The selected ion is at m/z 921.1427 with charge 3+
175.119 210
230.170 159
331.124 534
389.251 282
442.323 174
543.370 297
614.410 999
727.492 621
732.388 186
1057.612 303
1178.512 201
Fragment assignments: {"y1": 175.119, "whole tag": 230.170, "int TND": 331.124, "y3": 389.251, "b2": 442.323, "b3": 543.370, "b4": 614.410, "b5": 727.492, "y6": 732.388, "b8": 1057.612, "y10": 1178.512}
Peptide: [TMT6plex]-VITAITNDVNSIIDTDDDLDTLR
Conf.: 90%
PTMs: a TMT 6/10/11-plex tag on the N-terminus; Elemental formula: C114[13C]4H198N29[15N]O45; Matched intensity: 100%; Bond coverage: 9 of 22; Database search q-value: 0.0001; Measured neutral mass: 2760.406 Da

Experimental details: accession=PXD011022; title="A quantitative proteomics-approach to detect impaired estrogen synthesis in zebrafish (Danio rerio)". Sample from Danio rerio. Zebrafish were exposed for 21 days to the aromatase inhibitor fadrozole at 0, 0.1, 1 and 10 µg/L in a fish short-term reproduction assay to link aromatase inhibition with reproductive effects. Liver and gonad proteomes of each sex were quantified by TMT-6plex, with the dose groups and replicates pooled into one multiplexed run per tissue. Conditions of this sample: material: liver; time: 21 days exposure. Cleaved with trypsin. MS/MS acquired on Q Exactive.